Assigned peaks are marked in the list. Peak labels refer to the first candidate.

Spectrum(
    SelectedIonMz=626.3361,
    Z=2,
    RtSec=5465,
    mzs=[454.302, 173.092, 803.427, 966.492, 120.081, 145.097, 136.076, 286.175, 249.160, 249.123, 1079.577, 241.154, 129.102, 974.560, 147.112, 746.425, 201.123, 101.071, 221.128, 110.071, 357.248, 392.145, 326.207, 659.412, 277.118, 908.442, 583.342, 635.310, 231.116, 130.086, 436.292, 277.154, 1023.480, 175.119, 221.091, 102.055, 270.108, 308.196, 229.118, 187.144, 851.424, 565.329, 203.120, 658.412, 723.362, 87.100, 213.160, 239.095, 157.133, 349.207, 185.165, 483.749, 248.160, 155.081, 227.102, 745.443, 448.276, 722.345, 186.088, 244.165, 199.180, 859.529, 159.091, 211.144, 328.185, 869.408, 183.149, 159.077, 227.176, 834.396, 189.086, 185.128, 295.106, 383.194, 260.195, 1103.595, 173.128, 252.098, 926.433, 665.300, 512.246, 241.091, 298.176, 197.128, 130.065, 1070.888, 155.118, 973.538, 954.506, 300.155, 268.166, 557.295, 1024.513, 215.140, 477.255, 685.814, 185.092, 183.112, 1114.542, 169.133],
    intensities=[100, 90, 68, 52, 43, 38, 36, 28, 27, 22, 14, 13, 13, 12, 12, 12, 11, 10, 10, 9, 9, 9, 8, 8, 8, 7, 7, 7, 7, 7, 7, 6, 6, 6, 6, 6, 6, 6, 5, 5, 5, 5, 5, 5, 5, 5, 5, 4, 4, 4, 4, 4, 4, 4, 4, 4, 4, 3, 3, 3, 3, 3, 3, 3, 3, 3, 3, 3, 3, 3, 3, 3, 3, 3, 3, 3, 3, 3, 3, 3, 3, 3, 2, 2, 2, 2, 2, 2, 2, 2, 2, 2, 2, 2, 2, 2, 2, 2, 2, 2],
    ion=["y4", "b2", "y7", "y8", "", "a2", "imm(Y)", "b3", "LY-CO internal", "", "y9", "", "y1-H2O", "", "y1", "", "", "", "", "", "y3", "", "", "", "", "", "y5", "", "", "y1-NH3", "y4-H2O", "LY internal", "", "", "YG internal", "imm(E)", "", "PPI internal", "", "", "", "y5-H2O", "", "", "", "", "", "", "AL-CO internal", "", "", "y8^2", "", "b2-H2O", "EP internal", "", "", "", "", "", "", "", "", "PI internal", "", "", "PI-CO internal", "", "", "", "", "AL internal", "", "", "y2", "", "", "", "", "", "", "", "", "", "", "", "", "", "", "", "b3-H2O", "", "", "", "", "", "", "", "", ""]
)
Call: TALYGYEPPIK
Confidence: 99%
Mods: none
Molecular formula: C60H90N12O17
Calculated monoisotopic mass: 1250.6547 Da
Mass error: +2.4 ppm
Matched intensity: 60%
Measured neutral mass: 1250.658 Da
Residues the ladder does not order: T1-A2, G5-Y6
Probably mixed in: VEPGFSPFSER, charge 2, m/z 626.30; its peaks: 175.119 y1 | 229.118 b2 | 383.194 b4 | 635.310 y5 | 722.345 y6 | 869.408 y7 | 926.433 y8 | 1023.480 y9

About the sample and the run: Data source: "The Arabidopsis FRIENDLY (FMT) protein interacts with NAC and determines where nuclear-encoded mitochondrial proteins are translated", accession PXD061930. The biological source of the sample is Arabidopsis thaliana. The study asks which proteins are near the Arabidopsis FRIENDLY (FMT) protein during translation, using TurboID proximity labelling. Seedlings expressing Turbo-FMT or the Turbo-YFP control were labelled with biotin, with or without prior cycloheximide to block translation. Biotinylated proteins were purified and identified by LC-MS/MS. The sample: material: seedlings; time: 8 days growth, 6 h biotin labelling; medium: liquid medium; extract: streptavidin-purified biotinylated proteins, on-bead trypsin digest. Enzymatic digestion was performed using trypsin. For these measurements the instrument was Q Exactive Plus.